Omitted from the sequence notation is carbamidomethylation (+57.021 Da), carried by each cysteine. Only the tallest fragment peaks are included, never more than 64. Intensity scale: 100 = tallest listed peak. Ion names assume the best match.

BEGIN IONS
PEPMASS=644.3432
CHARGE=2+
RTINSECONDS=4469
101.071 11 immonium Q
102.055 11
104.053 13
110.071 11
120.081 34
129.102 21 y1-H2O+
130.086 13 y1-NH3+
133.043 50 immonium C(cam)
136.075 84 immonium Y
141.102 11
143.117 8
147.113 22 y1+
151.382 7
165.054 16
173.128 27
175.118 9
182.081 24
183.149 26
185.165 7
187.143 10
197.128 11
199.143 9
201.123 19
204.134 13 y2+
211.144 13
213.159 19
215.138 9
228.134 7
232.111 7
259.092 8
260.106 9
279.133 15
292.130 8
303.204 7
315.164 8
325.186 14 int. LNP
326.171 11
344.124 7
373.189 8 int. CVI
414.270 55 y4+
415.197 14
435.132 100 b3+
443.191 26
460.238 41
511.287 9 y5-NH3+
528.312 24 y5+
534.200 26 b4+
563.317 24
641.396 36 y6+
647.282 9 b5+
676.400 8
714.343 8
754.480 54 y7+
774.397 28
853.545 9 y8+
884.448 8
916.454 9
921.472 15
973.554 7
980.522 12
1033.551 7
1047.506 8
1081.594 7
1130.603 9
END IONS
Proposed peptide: (pyro)-QYCVILNPIGK (99%)
PTMs: cyclisation to pyroglutamate on the N-terminus; Formula: C59H94N14O16S; Intensity explained: 48%; Order taken from the database: Q1-C3, P8-I9

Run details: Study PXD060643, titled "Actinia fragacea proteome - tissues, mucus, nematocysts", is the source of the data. Organism of origin: Actinia fragacea. Sample conditions: material: nematocysts; extract: SDT buffer protein extract, trypsin digest. Peptides were generated by digestion with trypsin. Recorded on Q Exactive HF.